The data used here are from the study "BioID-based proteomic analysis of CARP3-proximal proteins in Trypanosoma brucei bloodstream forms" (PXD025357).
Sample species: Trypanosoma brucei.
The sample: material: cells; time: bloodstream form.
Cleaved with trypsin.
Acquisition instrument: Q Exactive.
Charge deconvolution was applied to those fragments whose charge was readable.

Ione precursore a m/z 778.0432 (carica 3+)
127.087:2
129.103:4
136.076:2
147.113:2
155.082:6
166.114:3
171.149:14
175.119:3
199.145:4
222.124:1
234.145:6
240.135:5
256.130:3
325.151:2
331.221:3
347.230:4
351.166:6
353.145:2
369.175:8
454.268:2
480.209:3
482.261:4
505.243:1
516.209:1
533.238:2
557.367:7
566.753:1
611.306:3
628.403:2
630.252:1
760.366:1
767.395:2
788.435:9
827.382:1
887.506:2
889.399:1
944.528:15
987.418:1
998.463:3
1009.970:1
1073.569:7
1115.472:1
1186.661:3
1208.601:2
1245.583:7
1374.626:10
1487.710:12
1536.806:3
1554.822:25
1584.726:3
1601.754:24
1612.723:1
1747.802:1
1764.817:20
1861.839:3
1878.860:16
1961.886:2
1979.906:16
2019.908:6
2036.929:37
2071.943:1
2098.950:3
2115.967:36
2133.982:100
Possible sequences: {"VVPGTNYNLEIQC(cam)GMID(-h2o)DRR": 0.45, "VVPGTNYNLEIQC(cam)GMIDD(-h2o)RR": 0.45}
Protein match: Sodium stibogluconate resistance protein (Tb07.27E10.660, Q57ZF5); Residues: 374-393
Fragment annotation, taking the likeliest candidate: 127.09 internal PG-CO | 136.08 imm Y | 155.08 internal PG | 166.11 y2(2+) | 171.15 a2 | 175.12 y1 | 199.15 b2 | 256.13 internal PGT | 331.22 y2 | 454.27 b5 | 505.24 internal NYNL | 533.24 internal PGTNY | 566.75 y9(2+) | 827.38 y7-NH3 | 987.42 y8-NH3 | 1009.97 y17-H2O(2+) | 1115.47 y9-NH3 | 1245.58 y10 | 1374.63 y11 | 1487.71 y12 | 1584.73 y13-NH3 | 1601.75 y13 | 1747.80 y14-NH3 | 1764.82 y14 | 1861.84 y15-NH3 | 1878.86 y15 | 1961.89 y16-H2O | 1979.91 y16 | 2019.91 y17-NH3 | 2036.93 y17 | 2115.97 y18-H2O | 2133.98 y18